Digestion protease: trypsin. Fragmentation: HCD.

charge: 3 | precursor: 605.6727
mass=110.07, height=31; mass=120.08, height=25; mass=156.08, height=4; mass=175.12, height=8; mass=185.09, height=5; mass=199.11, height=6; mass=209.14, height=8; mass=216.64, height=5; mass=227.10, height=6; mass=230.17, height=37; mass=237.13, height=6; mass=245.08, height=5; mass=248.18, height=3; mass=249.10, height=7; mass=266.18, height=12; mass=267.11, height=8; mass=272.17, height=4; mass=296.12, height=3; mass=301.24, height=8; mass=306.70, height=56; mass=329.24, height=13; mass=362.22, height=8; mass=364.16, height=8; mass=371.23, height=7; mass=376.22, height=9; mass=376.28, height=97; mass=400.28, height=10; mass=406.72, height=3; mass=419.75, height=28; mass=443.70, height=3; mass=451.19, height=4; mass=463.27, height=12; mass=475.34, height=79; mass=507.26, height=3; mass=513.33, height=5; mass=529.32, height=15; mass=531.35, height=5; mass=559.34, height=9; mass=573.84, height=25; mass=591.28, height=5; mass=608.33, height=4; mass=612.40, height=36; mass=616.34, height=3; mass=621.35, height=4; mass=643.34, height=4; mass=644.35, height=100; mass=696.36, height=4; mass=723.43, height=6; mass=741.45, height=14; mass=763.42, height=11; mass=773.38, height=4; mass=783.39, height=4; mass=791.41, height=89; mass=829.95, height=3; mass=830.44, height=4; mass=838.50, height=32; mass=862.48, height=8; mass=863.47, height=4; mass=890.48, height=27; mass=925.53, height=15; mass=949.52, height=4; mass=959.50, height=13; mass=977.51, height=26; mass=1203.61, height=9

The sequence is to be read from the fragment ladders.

The neutral mass is 1813.996 Da for the 3+ precursor at m/z 605.6727.

Start at 19.018 (water plus a proton) and follow the y series from the C-terminus:
y1 376.28: +357.26 = K(+229.16)
y2 475.34: +99.06 = V
y3 612.40: +137.06 = H
y4 741.45: +129.05 = E
y5 838.50: +97.05 = P
y6 925.53: +87.03 = S
Delta (MH+ - last y): 889.47 = a stretch that the mass alone does not identify

b ladder, starting at 1.007 for a proton, read from the N-terminus:
b1 329.24: +328.23 = V with the terminal +229.16
b2 400.28: +71.04 = A
b3 529.32: +129.04 = E
b4 644.35: +115.03 = D
b5 791.41: +147.06 = F
b6 890.48: +99.07 = V
b7 977.51: +87.03 = S
b9 1203.61: +226.10 = maybe E + P; order not shown
From the last b ion to the whole peptide (MH+ - H2O): 593.38 = a stretch that the mass alone does not identify

This spectrum was matched to [TMT6plex]-VAEDFVSPEHVK[TMT6plex], which has a computed mass of 1813.998 Da.

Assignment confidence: very strong, 99%
Interpreted peaks: 376.28: y1 | 475.34: y2 | 612.40: y3 | 306.70: y3++ | 741.45: y4 | 371.23: y4++ | 838.50: y5 | 419.75: y5++ | 925.53: y6 | 463.27: y6++ | 329.24: b1 | 400.28: b2 | 529.32: b3 | 644.35: b4 | 791.41: b5 | 890.48: b6 | 977.51: b7 | 1203.61: b9 | 723.43: y4-H2O | 362.22: y4-H2O++ | 959.50: b7-H2O | 301.24: a1 | 763.42: a5 | 862.48: a6 | 949.52: a7 | 185.09: int. SP | 199.11: int. PE-CO | 209.14: int. HV-CO | 227.10: int. PE | 237.13: int. HV | 245.08: int. ED | 249.10: int. EH-H2O | 267.11: int. EH | 364.16: int. PEH | 451.19: int. SPEH | 110.07: immonium H | 120.08: immonium F | 230.17: tag ion